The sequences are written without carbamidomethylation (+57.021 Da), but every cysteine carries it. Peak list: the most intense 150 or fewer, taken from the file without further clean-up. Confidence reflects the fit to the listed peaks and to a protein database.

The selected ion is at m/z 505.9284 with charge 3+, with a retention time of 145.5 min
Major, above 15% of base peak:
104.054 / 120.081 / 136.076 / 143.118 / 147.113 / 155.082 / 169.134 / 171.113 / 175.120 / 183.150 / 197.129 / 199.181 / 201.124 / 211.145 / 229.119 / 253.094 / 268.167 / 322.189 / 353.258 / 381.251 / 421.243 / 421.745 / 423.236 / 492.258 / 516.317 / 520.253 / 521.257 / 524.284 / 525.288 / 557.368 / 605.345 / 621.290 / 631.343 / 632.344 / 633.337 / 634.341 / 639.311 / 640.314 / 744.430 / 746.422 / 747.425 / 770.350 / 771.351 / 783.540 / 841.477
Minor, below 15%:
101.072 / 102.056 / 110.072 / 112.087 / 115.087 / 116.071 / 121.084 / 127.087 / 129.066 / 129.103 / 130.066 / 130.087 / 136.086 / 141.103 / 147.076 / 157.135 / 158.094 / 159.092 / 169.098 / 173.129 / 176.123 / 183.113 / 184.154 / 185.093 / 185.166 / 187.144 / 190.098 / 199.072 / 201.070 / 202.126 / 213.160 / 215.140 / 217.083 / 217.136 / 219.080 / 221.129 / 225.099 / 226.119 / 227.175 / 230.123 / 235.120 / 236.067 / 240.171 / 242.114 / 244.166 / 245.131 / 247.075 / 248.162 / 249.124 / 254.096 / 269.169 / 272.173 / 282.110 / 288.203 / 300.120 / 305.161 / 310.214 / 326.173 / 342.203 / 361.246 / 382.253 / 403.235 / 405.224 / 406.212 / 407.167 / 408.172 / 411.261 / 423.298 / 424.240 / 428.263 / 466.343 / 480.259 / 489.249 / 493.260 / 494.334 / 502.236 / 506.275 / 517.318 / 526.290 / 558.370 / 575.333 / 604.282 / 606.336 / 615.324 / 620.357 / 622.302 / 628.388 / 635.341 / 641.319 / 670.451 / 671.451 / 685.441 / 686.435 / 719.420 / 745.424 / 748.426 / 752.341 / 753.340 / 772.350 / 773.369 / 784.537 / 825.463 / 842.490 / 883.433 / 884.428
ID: N(+0.98)HPGLLLMDTTFR
Reliability: almost certain
Mods: deamidation on N1
Formula: C67H106N18O20S
Mass error: +5.4 ppm
Explained intensity: 58%
Bond coverage: 10 of 12
From protein: Pyruvate carboxylase, mitochondrial (PC, P11498)
Species: Homo sapiens
Observed mass: 1514.763 Da
Residues whose order the peaks leave open: N1-H2, P3-G4
Fragment assignments: 175.12 -> y1+; 322.19 -> y2+; 423.24 -> y3+; 524.28 -> y4+; 639.31 -> y5+; 770.35 -> y6+; 883.43 -> y7+; 253.09 -> b2+; 407.17 -> b4+; 520.25 -> b5+; 633.34 -> b6+; 746.42 -> b7+; 158.09 -> y1-NH3+; 305.16 -> y2-NH3+; 405.22 -> y3-H2O+; 406.21 -> y3-NH3+; 506.28 -> y4-H2O+; 752.34 -> y6-H2O+; 236.07 -> b2-NH3+; 615.32 -> b6-H2O+; 225.10 -> a2+; 492.26 -> a5+; 605.35 -> a6+; 127.09 -> int(PG-CO); 143.12 -> int(GL-CO); 155.08 -> int(PG); 171.11 -> int(GL); 199.07 -> int(DT-H2O); 199.18 -> int(LL-CO); 217.08 -> int(DT); 217.14 -> int(LM-CO); 219.08 -> int(MD-CO); 221.13 -> int(TF-CO); 227.18 -> int(LL); 235.12 -> int(HP); 245.13 -> int(LM); 247.08 -> int(MD); 249.12 -> int(TF); 268.17 -> int(PGL); 381.25 -> int(PGLL); 494.33 -> int(PGLLL); 104.05 -> immonium M; 110.07 -> immonium H; 112.09 -> immonium R-NH3; 120.08 -> immonium F; 121.08 -> immonium F isotope; 176.12 -> y1+ isotope; 254.10 -> b2+ isotope; 269.17 -> int(PGL) isotope; 382.25 -> int(PGLL) isotope; 408.17 -> b4+ isotope; 424.24 -> y3+ isotope; 493.26 -> a5+ isotope; 521.26 -> b5+ isotope; 525.29 -> y4+ isotope; 526.29 -> y4+ 2nd isotope; 634.34 -> b6+ isotope; 635.34 -> b6+ 2nd isotope; 640.31 -> y5+ isotope; 641.32 -> y5+ 2nd isotope; 747.43 -> b7+ isotope; 748.43 -> b7+ 2nd isotope; 753.34 -> y6-H2O+ isotope; 771.35 -> y6+ isotope; 772.35 -> y6+ 2nd isotope; 884.43 -> y7+ isotope

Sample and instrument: Taxonomy: Homo sapiens. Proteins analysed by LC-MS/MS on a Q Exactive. Conditions of this sample: method: Q Exactive, LC-MS/MS. Proteins were subjected to digestion with trypsin. Frag. method: HCD.